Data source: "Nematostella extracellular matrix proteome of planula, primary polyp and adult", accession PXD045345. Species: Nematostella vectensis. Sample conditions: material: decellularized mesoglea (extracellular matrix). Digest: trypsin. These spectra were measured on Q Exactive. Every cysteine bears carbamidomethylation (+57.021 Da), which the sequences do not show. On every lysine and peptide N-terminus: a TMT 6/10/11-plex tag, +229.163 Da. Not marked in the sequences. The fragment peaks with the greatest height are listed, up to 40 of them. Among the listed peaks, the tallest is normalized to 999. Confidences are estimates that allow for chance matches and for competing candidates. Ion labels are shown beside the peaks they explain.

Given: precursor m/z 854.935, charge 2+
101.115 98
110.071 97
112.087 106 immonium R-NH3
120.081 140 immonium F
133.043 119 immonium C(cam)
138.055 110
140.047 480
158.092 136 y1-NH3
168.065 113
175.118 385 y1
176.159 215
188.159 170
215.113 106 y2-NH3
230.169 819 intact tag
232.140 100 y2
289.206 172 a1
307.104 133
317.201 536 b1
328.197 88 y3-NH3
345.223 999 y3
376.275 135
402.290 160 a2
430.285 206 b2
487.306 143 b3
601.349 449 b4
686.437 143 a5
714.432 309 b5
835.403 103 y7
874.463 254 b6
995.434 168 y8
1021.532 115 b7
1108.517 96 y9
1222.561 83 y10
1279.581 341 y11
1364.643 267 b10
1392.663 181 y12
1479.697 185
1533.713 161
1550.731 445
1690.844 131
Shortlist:
1. SIGNICFNNDLGR (confident)
Formula: C69[13C]4H118N21[15N]O23S
Intensity explained: 73%
Cleavages seen: 10 of 12
Observed mass: 1707.855 Da
Order not fixed by the main ion series: N8-D10